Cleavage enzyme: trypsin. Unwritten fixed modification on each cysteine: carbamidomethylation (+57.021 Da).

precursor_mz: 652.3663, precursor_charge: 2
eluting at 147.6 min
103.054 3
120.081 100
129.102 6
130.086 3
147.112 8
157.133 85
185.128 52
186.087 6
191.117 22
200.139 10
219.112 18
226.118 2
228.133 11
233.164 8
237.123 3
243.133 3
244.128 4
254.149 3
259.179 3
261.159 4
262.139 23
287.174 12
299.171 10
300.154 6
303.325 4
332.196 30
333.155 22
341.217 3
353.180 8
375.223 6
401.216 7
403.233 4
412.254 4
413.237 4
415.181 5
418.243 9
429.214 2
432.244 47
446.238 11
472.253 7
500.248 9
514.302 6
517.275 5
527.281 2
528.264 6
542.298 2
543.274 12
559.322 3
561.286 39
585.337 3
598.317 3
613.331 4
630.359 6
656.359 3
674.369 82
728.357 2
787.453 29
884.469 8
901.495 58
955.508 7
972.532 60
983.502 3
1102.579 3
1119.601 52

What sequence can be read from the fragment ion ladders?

The neutral mass is 1302.718 Da for the 2+ precursor at m/z 652.3663.

The y ladder begins at 19.018 (water plus a proton) and is read from the C-terminus:
y1 147.112: +128.094 = K
y2 262.139: +115.027 = D
y3 375.223: +113.084 = L/I
y4 432.244: +57.021 = G
y5 561.286: +129.042 = E
y6 674.369: +113.083 = L/I
y7 787.453: +113.084 = L/I
y8 901.495: +114.042 = N
y9 972.532: +71.037 = A
y10 1119.601: +147.069 = F
From the last y ion to the intact peptide (MH+): 184.12 = a gap that may be A + L/I (this step gives no order)

b series, N-terminal end first, starting from the mass of a proton (1.007):
b2 185.128: +184.121 = a gap that may be A + L/I (this step gives no order)
b3 332.196: +147.068 = F
b4 403.233: +71.037 = A
b5 517.275: +114.042 = N
b6 630.359: +113.084 = L/I

Together the steps give <184.121>FANLLEGLDK, with each open stretch written as its mass. Read L as L or I.

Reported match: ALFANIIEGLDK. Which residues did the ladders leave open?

184.121: AL, 184.121 by calculation
The whole peptide comes to 1302.718 Da, against 1302.718 measured.

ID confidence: 0.99
Marked peaks: y1+ (147.112), y2+ (262.139), y3+ (375.223), y4+ (432.244), y5+ (561.286), y6+ (674.369), y7+ (787.453), y8+ (901.495), y9+ (972.532), y10+ (1119.601), b2+ (185.128), b3+ (332.196), b4+ (403.233), b5+ (517.275), b6+ (630.359), y1-H2O+ (129.102), y1-NH3+ (130.086), y2-H2O+ (244.128), y5-H2O+ (543.274), y6-H2O+ (656.359), y8-NH3+ (884.469), y9-NH3+ (955.508), y10-NH3+ (1102.579), b5-NH3+ (500.248), b6-NH3+ (613.331), a2+ (157.133), int(AN) (186.087), int(FA-CO) (191.117), int(NI-CO) (200.139), int(FA) (219.112), int(NI) (228.133), int(LF-CO) (233.164), int(IE) (243.133), int(LF) (261.159), int(ANI) (299.171), int(IEG) (300.154), int(FAN) (333.155), int(NII) (341.217), int(ANII) (412.254), int(IIEG) (413.237), int(EGLD) (415.181), int(LFAN) (446.238), immonium F (120.081)